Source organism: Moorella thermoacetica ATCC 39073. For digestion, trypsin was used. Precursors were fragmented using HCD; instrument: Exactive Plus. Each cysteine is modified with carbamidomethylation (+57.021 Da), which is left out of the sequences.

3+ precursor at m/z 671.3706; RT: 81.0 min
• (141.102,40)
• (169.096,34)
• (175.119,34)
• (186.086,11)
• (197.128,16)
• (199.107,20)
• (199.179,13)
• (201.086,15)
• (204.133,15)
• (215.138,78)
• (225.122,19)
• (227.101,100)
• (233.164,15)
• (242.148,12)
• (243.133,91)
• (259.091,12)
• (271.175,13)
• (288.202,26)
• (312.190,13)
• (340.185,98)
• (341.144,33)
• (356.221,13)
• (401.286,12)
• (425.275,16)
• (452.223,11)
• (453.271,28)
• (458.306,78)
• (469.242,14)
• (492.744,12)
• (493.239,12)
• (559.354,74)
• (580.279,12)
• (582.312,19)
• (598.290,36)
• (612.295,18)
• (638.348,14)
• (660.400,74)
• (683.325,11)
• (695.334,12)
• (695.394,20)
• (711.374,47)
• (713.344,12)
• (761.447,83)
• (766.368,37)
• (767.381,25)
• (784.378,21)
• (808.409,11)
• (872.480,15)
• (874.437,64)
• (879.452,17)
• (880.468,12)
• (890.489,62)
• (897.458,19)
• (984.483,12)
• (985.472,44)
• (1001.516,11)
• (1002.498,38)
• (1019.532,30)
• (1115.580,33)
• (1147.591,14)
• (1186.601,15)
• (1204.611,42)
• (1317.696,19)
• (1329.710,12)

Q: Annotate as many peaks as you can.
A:
227.101  internal PE
340.185  internal LPE
243.133  b2
761.447  y7
458.306  y4
215.138  a2
660.400  y6
559.354  y5
890.489  y8
1204.611  y12
1002.498  y9-NH3
175.119  y1
1019.532  y9
453.271  b4
288.202  y2
199.107  internal PE-CO
695.394  b6
582.312  b5
1317.696  y13
225.122  b2-H2O
425.275  a4
872.480  y8-H2O
201.086  internal AE
1186.601  y12-H2O
1147.591  y11
271.175  y2-NH3
356.221  b3
259.091  internal EE
401.286  y3
1001.516  y9-H2O
186.086  internal GGA

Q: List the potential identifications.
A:
#1 ELLPEIIGGAEETTTGILR: 99%
Another precursor seems to contribute: APAGDSLATLLQYLEQHGK, 3+, precursor 671.35. Ions: b2 169.096, y2 204.133, y5 598.290, b7 612.295, y6 711.374, b9 784.378, y7 874.437, b10 897.458, y9 1115.580, y11 1329.710